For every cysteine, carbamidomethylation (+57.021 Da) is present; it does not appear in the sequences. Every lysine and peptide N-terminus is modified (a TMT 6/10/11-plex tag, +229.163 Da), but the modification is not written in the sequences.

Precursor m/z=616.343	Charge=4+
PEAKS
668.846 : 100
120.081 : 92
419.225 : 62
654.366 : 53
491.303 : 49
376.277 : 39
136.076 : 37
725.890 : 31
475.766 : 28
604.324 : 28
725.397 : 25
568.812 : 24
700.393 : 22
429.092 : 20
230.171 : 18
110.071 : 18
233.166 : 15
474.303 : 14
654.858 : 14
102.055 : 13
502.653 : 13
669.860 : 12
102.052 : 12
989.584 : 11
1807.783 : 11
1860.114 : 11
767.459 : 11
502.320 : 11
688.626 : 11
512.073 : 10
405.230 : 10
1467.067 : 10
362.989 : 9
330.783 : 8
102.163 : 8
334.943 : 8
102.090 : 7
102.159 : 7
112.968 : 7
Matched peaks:
* 376.277 = y1 +K
* 491.303 = y2 +D
* 654.366 = y3 +Y
* 767.459 = y4 +L
* 700.393 = b5
* 419.225 = b6(2+) +H
* 475.766 = b7(2+) +L
* 568.812 = b8(2+) +W
* 604.324 = b9(2+) +A
* 668.846 = b10(2+) +E
* 725.397 = b11(2+) +L
* 102.055 = imm. E
* 110.071 = imm. H
* 120.081 = imm. F
* 136.076 = imm. Y
* 230.171 = tag ion
Candidates:
  AAEQAHLWAELVFLYDK: 99%
Modifications: only the fixed ones
Explained intensity: 70%
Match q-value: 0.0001
Protein: Clathrin heavy chain 1 (Cltc, P11442)
Position in protein: 1351-1367
Observed mass: 2461.343 Da
Stretches of unproven order: A1-A5, V12-F13

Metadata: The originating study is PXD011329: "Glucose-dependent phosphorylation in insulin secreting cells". Derived from Rattus norvegicus. Recorded for this sample: strain: INS-1E; material: cell lysate; medium: Krebs-Ringer bicarbonate HEPES buffer; multiplexed conditions: high glucose 16.7 mM and low glucose 2.5 mM at 5, 30 and 60 min. The sample was digested using trypsin. The instrument was LTQ Orbitrap Elite.